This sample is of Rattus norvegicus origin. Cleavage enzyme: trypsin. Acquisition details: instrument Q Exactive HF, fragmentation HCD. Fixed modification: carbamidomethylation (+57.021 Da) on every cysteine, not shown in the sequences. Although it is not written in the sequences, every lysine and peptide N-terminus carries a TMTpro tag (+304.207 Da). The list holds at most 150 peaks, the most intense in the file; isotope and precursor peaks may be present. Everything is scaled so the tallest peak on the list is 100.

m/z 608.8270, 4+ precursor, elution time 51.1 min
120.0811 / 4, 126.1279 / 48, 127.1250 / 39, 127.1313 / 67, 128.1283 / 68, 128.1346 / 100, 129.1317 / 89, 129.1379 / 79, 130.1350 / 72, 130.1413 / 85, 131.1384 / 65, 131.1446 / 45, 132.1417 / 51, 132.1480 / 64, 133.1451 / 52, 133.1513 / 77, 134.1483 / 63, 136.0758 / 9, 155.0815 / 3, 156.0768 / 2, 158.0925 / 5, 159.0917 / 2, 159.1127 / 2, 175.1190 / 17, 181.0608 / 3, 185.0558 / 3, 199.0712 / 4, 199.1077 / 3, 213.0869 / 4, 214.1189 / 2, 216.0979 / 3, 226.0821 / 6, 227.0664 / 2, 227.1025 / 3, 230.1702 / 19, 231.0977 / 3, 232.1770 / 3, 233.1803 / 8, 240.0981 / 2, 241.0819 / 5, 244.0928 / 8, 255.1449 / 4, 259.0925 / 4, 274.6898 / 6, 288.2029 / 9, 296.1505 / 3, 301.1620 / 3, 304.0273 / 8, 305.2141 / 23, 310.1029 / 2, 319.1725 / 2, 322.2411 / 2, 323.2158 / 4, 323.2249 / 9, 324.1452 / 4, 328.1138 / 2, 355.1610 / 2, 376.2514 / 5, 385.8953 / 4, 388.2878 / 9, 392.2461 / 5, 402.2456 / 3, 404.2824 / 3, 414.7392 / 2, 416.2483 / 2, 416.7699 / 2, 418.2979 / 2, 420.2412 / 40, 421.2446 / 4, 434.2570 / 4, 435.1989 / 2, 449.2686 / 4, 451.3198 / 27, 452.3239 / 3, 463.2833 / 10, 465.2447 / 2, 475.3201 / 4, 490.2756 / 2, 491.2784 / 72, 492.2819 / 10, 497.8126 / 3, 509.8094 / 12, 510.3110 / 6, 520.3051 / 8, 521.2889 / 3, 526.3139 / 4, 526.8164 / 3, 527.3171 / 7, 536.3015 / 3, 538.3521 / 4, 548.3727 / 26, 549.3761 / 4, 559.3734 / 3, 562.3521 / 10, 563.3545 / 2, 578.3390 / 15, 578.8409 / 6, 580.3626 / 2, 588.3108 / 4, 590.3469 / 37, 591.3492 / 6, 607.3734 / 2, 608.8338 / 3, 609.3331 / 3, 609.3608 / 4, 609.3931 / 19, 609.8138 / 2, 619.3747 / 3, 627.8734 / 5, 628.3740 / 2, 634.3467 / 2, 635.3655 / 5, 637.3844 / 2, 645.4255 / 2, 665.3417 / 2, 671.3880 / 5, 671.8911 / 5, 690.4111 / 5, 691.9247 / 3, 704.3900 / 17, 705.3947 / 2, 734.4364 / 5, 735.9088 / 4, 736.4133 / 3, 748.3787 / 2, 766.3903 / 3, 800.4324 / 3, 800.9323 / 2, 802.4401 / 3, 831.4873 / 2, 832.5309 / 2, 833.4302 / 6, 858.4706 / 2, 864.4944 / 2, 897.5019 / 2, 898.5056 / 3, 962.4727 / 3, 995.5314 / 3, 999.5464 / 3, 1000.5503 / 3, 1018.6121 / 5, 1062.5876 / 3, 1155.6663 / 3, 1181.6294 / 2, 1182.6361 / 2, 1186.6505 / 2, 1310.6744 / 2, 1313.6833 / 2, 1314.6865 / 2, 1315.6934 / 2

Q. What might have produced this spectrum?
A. DAVNEEESVHWQRPK
Estimated confidence: confident

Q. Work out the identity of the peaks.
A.
451.3198	y1
548.3727	y2
274.6898	y2 2+
832.5309	y4
416.7699	y4 2+
1018.6121	y5
509.8094	y5 2+
1155.6663	y6
578.3390	y6 2+
385.8953	y6 3+
627.8734	y7 2+
671.3880	y8 2+
735.9088	y9 2+
800.4324	y10 2+
420.2412	b1
491.2784	b2
590.3469	b3
704.3900	b4
833.4302	b5
962.4727	b6
392.2461	a1
463.2833	a2
562.3521	a3
214.1189	int VN
216.0979	int NE-CO
226.0821	int NE-H2O
231.0977	int EE-CO
241.0819	int EE-H2O
244.0928	int NE
259.0925	int EE
296.1505	int HW-CO
324.1452	int HW
159.0917	W immonium
305.2141	intact tag
126.1279	reporter
127.1250	reporter
127.1313	reporter
128.1283	reporter
128.1346	reporter
129.1317	reporter
129.1379	reporter
130.1350	reporter
130.1413	reporter
131.1384	reporter
131.1446	reporter
132.1417	reporter
132.1480	reporter
133.1451	reporter
133.1513	reporter
134.1483	reporter
421.2446	b1 M+1
452.3239	y1 M+1
492.2819	b2 M+1
510.3110	y5 2+ M+1
549.3761	y2 M+1
563.3545	a3 M+1
578.8409	y6 2+ M+1
591.3492	b3 M+1
628.3740	y7 2+ M+1
671.8911	y8 2+ M+1
705.3947	b4 M+1
736.4133	y9 2+ M+1
800.9323	y10 2+ M+1

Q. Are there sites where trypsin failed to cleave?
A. None present.

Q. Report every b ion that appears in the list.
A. b1, b2, b3, b4, b5 and b6.

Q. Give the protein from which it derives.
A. Alpha-1-macroglobulin (A1m, Q63041), residues 1187 to 1201 (not unique: other genes encoding it, 1).